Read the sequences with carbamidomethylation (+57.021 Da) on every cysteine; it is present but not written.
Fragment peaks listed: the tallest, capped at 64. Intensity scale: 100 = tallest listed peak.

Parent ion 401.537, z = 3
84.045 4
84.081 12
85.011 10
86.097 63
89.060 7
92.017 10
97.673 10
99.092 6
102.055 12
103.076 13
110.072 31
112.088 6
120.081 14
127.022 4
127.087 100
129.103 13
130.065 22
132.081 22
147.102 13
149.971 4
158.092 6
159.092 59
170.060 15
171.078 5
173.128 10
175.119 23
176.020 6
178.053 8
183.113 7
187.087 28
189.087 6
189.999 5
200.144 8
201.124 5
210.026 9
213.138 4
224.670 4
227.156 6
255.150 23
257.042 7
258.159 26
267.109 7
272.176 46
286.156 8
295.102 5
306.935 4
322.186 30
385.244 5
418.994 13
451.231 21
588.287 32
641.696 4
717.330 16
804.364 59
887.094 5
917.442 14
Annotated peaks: [(175.119, "y1"), (322.186, "y2"), (451.231, "y3"), (588.287, "y4"), (717.330, "y5"), (804.364, "y6"), (917.442, "y7"), (286.156, "b2"), (158.092, "y1-NH3"), (258.159, "a2"), (173.128, "internal-LS-CO"), (183.113, "internal-LS-H2O"), (201.124, "internal-LS"), (267.109, "internal-EH"), (84.045, "imm. E-H2O"), (86.097, "imm. L/I"), (102.055, "imm. E"), (110.072, "imm. H"), (112.088, "imm. R-NH3"), (120.081, "imm. F"), (159.092, "imm. W")]
Top candidate: VWLSEHEFR
Match confidence: very strong
Runners-up: none
Formula: C56H79N15O15; Theoretical neutral mass: 1201.5880 Da; Intensity explained: 50%; From protein: Uncharacterized protein (LtaPh_1708400, A0A640KF08); Residues: 560-568; Protein's organism: Leishmania tarentolae; Measured neutral mass: 1201.589 Da; Residues the ladder does not order: V1-W2

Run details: Species in the dataset: Leishmania tarentolae and Trypanosoma cruzi cruzi. enzyme=trypsin. Acquisition details: instrument Q Exactive, fragmentation HCD.